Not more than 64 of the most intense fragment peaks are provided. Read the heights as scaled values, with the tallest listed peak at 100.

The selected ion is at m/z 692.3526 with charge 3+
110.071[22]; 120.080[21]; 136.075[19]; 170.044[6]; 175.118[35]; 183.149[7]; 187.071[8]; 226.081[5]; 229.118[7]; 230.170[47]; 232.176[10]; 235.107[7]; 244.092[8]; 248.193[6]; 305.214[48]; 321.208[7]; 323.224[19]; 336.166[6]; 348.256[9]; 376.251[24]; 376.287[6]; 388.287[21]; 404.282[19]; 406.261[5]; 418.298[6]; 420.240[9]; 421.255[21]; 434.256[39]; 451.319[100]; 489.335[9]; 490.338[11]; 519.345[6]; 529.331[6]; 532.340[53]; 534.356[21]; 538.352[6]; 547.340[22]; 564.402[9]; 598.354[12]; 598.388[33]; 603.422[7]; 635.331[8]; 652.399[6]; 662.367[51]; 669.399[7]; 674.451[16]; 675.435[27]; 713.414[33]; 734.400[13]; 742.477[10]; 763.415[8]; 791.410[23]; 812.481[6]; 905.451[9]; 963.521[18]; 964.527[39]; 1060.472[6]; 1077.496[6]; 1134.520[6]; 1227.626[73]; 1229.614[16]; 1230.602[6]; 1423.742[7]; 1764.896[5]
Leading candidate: [+304.2071]-ELDENGDGEVDFK[+304.2071] (prob. 0.99)
Modified residues: a TMTpro tag on the N-terminus and a TMTpro tag on K13
Monoisotopic mass: 2074.0352 Da
Precursor mass error: +0.4 ppm
Explained intensity: 38%
Cleavages seen: 11 of 12
Organism: Mus musculus
Precursor neutral mass: 2074.036 Da
Interpreted peaks: 451.319 is y1, 598.388 is y2, 713.414 is y3, 812.481 is y4, 434.256 is b1, 547.340 is b2, 662.367 is b3, 791.410 is b4, 905.451 is b5, 1077.496 is b7, 1134.520 is b8, 529.331 is b2-H2O, 1060.472 is b7-NH3, 406.261 is a1, 519.345 is a2, 763.415 is a4, 120.080 is F immonium, 305.214 is tag ion
Probably mixed in: [+304.2071]-DGTGVVEFVR (2+, m/z 691.88): 175.118 is y1, 421.255 is y3, 635.331 is b4, 734.400 is b5, 963.521 is y9

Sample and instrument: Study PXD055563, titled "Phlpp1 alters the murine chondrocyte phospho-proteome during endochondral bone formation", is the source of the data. Sample from Mus musculus. The sample: material: chondrocytes; extract: total protein (unenriched); fraction: 09. Proteolysis was carried out with trypsin. The experiment used Orbitrap Fusion Lumos as its mass spectrometer.